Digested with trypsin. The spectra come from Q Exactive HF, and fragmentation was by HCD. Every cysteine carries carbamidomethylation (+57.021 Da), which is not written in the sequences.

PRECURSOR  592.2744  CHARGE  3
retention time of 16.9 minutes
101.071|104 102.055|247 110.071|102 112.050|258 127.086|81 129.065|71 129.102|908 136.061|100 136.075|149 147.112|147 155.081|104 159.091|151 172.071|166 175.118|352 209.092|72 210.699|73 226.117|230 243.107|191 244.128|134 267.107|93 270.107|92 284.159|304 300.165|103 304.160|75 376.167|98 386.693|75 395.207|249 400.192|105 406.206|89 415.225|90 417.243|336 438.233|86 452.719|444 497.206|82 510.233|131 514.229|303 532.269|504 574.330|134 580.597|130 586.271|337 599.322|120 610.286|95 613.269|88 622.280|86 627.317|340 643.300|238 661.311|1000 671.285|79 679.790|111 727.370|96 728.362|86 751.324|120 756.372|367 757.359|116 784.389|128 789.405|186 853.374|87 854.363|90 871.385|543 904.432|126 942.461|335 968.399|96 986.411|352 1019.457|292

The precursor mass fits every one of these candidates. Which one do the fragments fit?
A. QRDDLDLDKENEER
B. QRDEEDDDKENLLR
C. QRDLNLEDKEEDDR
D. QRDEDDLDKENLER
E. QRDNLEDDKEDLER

Which one? E, QRDNLEDDKEDLER.

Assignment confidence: 0.99
Fragment assignments: [(101.071, "a1"), (102.055, "immonium E"), (175.118, "y1"), (244.128, "int DK"), (304.160, "y2"), (386.693, "y6-17^2"), (395.207, "y6^2"), (400.192, "b3"), (417.243, "y3"), (452.719, "y7^2"), (497.206, "b4-17"), (510.233, "y8^2"), (514.229, "b4"), (532.269, "y4"), (586.271, "p-18^3"), (599.322, "a5"), (610.286, "b5-17"), (613.269, "b10-18^2"), (622.280, "b10^2"), (627.317, "b5"), (643.300, "y5-18"), (661.311, "y5"), (679.790, "b11^2"), (789.405, "y6"), (853.374, "b7-18"), (854.363, "b7-17"), (871.385, "b7"), (904.432, "y7"), (968.399, "b8-18"), (986.411, "b8"), (1019.457, "y8")]